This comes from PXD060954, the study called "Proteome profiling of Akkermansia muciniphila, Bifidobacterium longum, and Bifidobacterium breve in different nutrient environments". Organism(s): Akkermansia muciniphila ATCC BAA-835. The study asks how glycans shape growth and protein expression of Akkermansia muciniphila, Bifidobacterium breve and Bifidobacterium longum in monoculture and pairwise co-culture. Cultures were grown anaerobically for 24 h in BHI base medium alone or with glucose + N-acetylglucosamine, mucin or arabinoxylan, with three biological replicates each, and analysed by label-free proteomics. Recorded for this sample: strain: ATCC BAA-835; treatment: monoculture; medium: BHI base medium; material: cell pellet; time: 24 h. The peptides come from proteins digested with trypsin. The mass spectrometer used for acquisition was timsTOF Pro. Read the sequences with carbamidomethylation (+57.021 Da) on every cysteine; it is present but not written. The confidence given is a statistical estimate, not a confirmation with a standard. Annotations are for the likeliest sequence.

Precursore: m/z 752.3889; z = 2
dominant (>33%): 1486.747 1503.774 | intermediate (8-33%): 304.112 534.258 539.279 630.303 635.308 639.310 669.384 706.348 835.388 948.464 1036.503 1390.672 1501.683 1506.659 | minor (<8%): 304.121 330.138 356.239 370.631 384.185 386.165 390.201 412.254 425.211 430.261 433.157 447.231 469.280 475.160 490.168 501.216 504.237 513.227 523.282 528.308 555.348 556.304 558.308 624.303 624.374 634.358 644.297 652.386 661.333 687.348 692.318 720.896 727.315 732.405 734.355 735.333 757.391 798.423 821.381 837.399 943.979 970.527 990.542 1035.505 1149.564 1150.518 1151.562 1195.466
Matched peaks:
- y4, 447.231
- y5, 534.258
- y6, 635.308
- y7, 706.348
- y8, 835.388
- y9, 948.464
- y10, 1035.505
- y11, 1149.564
- y12^2+, 639.310
- y13, 1390.672
- b4, 469.280
- b5, 556.304
- b6, 669.384
- b7, 798.423
- b9, 970.527
- y12-18^2+, 630.303
- y13-17^2+, 687.348
- b5-17, 539.279
- a5, 528.308
- p, 1503.774
- int QNS, 330.138
ID: LLQNSLEATSGNTR
How sure: 99%
Modifications: none
Molecular formula: C61H106N20O24
Calculated monoisotopic mass: 1502.7689 Da
Precursor error: -3.7 ppm
Intensity explained: 55%
Bond coverage: 10 of 13
Precursor neutral mass: 1502.763 Da
Order not fixed by the main ion series: G11-R14